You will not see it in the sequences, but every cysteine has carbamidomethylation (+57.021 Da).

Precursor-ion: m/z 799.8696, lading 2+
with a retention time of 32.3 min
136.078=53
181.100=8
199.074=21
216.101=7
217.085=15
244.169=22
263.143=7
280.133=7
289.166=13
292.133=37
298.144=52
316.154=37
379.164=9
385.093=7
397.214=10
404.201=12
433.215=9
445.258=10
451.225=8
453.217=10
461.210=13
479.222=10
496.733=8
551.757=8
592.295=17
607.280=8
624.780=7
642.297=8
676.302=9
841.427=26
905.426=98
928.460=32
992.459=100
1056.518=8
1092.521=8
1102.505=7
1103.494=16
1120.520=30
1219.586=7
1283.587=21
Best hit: ESVYQSPTDM[Oxidation]GVNR (99%)
Formula: C65H103N19O26S | Precursor error: +12.8 ppm | Explained intensity: 89% | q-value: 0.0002 | Protein match: DUF1846 domain-containing protein (RAK27_14905, A0AAW9JT05) | Protein positions: 272-285 | Organism: Carnobacterium maltaromaticum | Neutral mass: 1597.725 Da | Stretches of unproven order: E1-S2, P7-D9, G11-V12, N13-R14
What each peak is:
136.078=53 <imm Y>
181.100=8 <n/a>
199.074=21 <b2-H2O>
216.101=7 <int. QS>
217.085=15 <b2>
244.169=22 <n/a>
263.143=7 <int. VY>
280.133=7 <n/a>
289.166=13 <y2>
292.133=37 <int. YQ>
298.144=52 <b3-H2O>
316.154=37 <b3>
379.164=9 <int. YQS>
385.093=7 <n/a>
397.214=10 <n/a>
404.201=12 <n/a>
433.215=9 <n/a>
445.258=10 <y4>
451.225=8 <a4>
453.217=10 <y8 2+>
461.210=13 <b4-H2O>
479.222=10 <b4>
496.733=8 <y9 2+>
551.757=8 <y10-H2O 2+>
592.295=17 <y5>
607.280=8 <b5>
624.780=7 <n/a>
642.297=8 <y11 2+>
676.302=9 <b6-H2O>
841.427=26 <y8-CH4SO>
905.426=98 <y8>
928.460=32 <y9-CH4SO>
992.459=100 <y9>
1056.518=8 <y10-CH4SO>
1092.521=8 <n/a>
1102.505=7 <y10-H2O>
1103.494=16 <y10-NH3>
1120.520=30 <y10>
1219.586=7 <y11-CH4SO>
1283.587=21 <y11>

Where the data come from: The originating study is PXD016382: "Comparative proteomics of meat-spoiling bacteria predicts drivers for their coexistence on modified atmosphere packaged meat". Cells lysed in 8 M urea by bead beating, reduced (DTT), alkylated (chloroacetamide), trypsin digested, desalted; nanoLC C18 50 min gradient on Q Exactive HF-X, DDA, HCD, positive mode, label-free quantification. Digestion enzyme: trypsin. Instrument and fragmentation method: Q Exactive HF-X, HCD.